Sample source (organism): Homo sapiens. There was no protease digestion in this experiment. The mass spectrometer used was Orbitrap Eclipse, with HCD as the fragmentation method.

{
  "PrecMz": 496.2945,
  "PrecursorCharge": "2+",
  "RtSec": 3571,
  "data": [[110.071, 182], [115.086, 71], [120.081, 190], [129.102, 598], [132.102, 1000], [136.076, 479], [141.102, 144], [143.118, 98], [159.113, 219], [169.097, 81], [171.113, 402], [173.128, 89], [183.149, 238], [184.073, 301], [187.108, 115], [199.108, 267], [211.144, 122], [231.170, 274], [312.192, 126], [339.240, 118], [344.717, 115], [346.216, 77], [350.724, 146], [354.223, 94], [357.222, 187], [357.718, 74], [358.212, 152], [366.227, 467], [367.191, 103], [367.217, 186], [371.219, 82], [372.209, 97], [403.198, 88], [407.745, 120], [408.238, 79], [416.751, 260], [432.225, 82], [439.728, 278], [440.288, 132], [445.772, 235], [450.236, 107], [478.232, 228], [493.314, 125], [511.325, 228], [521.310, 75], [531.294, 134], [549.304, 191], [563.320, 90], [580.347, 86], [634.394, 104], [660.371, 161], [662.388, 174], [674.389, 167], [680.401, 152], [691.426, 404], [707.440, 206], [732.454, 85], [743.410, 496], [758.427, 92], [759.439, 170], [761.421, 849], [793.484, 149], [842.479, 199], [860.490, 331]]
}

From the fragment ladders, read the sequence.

The precursor at m/z 496.2945, charge 2+, has a neutral mass of 990.574 Da.

y series | from C-terminus | start H2O + H+ (19.018):
y1 132.102: +113.084 = L/I
y2 231.170: +99.068 = V
y? 680.401: +449.231 = unidentified residues
y? 793.484: +113.083 = L/I
From the last y ion up to MH+: 198.10 = tentatively P + T, order unknown

b ladder from the N-terminus, baseline proton = 1.007:
b2 199.108: +198.101 = tentatively P + T, order unknown
b3 312.192: +113.084 = L/I
b4 440.288: +128.096 = K
b5 511.325: +71.037 = A
b6 674.389: +163.064 = Y
b7 761.421: +87.032 = S
b8 860.490: +99.069 = V
From the end of the b ladder to the whole peptide (MH+, less water): 113.08 = L/I

These singly charged ions give only part of the sequence: [gap 198.101]LKAYSVL. Each L may be isoleucine.

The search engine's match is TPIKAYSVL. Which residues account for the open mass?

Gap 198.101 -> TP (198.100)
Total: 990.575 Da calculated, 990.574 Da from the precursor.

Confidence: firm
Peak labels: 132.102 [y1] | 761.421 [b7] | 743.410 [b7-H2O] | 136.076 [immonium Y] | 171.113 [a2] | 860.490 [b8] | 231.170 [y2] | 199.108 [b2] | 183.149 [internal PI-CO] | 445.772 [y8^2] | 511.325 [b5] | 159.113 [internal SV-CO] | 842.479 [b8-H2O] | 662.388 [y6-H2O] | 674.389 [b6] | 660.371 [internal PIKAYS] | 680.401 [y6] | 793.484 [y7] | 440.288 [b4] | 312.192 [b3] | 493.314 [b5-H2O] | 211.144 [internal PI] | 339.240 [internal PIK] | 187.108 [internal SV] | 450.236 [internal KAYS] | 372.209 [b7-H2O^2] | 169.097 [internal SV-H2O]